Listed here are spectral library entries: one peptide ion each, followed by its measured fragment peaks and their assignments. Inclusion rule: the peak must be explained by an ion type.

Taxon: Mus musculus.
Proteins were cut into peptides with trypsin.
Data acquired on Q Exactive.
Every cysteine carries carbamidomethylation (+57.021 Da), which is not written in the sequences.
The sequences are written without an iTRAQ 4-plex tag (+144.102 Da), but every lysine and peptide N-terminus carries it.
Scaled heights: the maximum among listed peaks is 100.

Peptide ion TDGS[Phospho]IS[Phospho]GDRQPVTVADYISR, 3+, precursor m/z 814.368
101.071	6.9 = immonium Q
112.087	12.1 = immonium R-NH3
136.076	44.7 = immonium Y
145.109	22.8 = cleaved tag
157.109	4.7 = y1-H2O+
158.092	12.4 = y1-NH3+
173.128	4.9 = VT-CO internal
175.119	50.9 = y1+
201.123	11.1 = VT internal
218.163	18.4 = a1+
245.125	11.7 = y2-NH3+
246.156	6.1 = b1+
350.134	4.4 = ADY internal
361.185	37.5 = b2+
387.187	6.2 = TVAD internal
418.206	5.0 = b3+
487.227	24.6 = b4-H3PO4+
538.299	100.0 = y4+
600.312	11.4 = b5-H3PO4+
653.325	5.0 = y5+
694.377	4.8 = y12-NH3++
702.890	32.1 = y12++
724.362	13.0 = y6+
823.423	25.4 = y7+
924.481	22.8 = y8+
1023.539	5.4 = y9+
1120.600	34.1 = y10+
1231.631	6.4 = y11-NH3+
1248.653	5.1 = y11+
Match probability: 99%

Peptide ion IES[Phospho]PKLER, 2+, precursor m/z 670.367
112.087	9.6 = immonium R-NH3
145.109	33.0 = cleaved tag
157.109	8.3 = y1-H2O+
158.093	3.3 = y1-NH3+
175.119	33.6 = y1+
230.197	10.9 = a1+
258.193	10.6 = b1+
304.162	3.4 = y2+
359.242	4.0 = a2+
393.751	3.3 = y5++
417.246	3.7 = y3+
428.262	3.4 = y6-H3PO4++
456.258	22.1 = b3-H3PO4+
492.784	3.2 = y7-H3PO4++
534.319	2.8 = b7-H3PO4++
621.377	100.0 = prec-H3PO4++
769.471	3.1 = y5-NH3+
786.495	28.6 = y5+
855.517	9.5 = y6-H3PO4+
984.561	37.3 = y7-H3PO4+
1067.633	3.4 = b7-H3PO4+
Match probability: 99%

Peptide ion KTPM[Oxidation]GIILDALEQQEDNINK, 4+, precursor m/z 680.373
101.071	19.8 = immonium Q
102.055	22.4 = immonium E
145.109	7.8 = cleaved tag
240.098	23.5 = EQ-H2O internal
257.124	3.5 = QQ internal
258.109	9.1 = EQ internal
291.215	26.0 = y1+
300.154	4.1 = LDA internal
342.202	6.2 = ILD internal
381.725	2.7 = b4++
388.231	9.1 = y2-NH3+
405.258	50.9 = y2+
410.236	25.6 = b5++
417.306	2.3 = b1+
466.778	75.9 = b6++
500.348	2.3 = b2-H2O+
523.320	63.0 = b7++
557.783	2.4 = y8-H2O++
579.863	15.5 = b8++
632.385	21.6 = y4+
637.375	100.0 = b9++
672.896	33.0 = b10++
730.388	2.4 = y5-NH3+
747.411	11.9 = y5+
868.547	7.1 = b6-CH4SO+
876.454	15.3 = y6+
932.547	16.5 = b6+
1004.517	2.6 = y7+
1045.629	8.3 = b7+
1209.750	2.7 = b9-CH4SO+
Match probability: 99%

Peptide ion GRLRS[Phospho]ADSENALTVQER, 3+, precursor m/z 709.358
102.055	13.7 = immonium E
112.087	22.9 = immonium R-NH3
145.109	17.3 = cleaved tag
158.093	16.2 = y1-NH3+
175.119	100.0 = y1+
314.212	24.3 = b4++
348.723	26.7 = b5-H3PO4++
358.233	13.1 = b2+
432.220	12.4 = y3+
441.754	75.5 = b7-H3PO4++
490.745	20.9 = b7++
531.289	33.9 = y4+
549.791	22.0 = b9-H3PO4++
606.815	34.0 = b10-H3PO4++
632.335	59.0 = y5+
642.334	23.7 = b11-H3PO4++
676.696	89.5 = prec-H3PO4+++
698.873	13.7 = b12-H3PO4++
745.420	41.7 = y6+
749.396	17.8 = b13-H3PO4++
816.457	35.4 = y7+
913.479	14.0 = y8-NH3+
930.503	29.3 = y8+
1146.576	48.6 = y10+
Match probability: 99%